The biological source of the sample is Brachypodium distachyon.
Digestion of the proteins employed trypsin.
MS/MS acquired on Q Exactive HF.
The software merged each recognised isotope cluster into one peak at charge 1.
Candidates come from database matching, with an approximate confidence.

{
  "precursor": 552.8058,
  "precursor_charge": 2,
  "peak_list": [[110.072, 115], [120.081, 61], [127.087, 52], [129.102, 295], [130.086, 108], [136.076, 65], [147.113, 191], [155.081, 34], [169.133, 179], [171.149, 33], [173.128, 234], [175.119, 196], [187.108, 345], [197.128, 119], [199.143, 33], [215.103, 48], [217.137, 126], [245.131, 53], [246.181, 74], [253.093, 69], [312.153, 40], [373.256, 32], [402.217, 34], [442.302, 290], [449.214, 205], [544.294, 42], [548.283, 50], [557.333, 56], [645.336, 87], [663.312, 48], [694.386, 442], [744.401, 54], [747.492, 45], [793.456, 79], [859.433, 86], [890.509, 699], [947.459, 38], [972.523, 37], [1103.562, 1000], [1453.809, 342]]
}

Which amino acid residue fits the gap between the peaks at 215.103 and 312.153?
The gap equals 97.050 and corresponds to proline (P), which has a residue mass of 97.053.

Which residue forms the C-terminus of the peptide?
Lysine [K].

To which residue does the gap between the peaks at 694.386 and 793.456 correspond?
Subtraction gives 99.070, which matches the residue mass of valine (V) (99.068).

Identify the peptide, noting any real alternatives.
DVPVHDPVVK
Conf.: 0.99

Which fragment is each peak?
147.11 -> y1; 246.18 -> y2; 442.30 -> y4; 557.33 -> y5; 694.39 -> y6; 793.46 -> y7; 890.51 -> y8; 215.10 -> b2; 312.15 -> b3; 548.28 -> b5; 663.31 -> b6; 859.43 -> b8; 129.10 -> y1-18; 130.09 -> y1-17; 187.11 -> a2; 544.29 -> precursor-17(2+); 169.13 -> internal VP-28; 171.15 -> internal VV-28; 197.13 -> internal VP; 199.14 -> internal VV; 253.09 -> internal HD; 449.21 -> internal PVHD; 645.34 -> internal PVHDPV; 110.07 -> H immonium

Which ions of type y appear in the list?
y1, y2, y4, y5, y6, y7 and y8.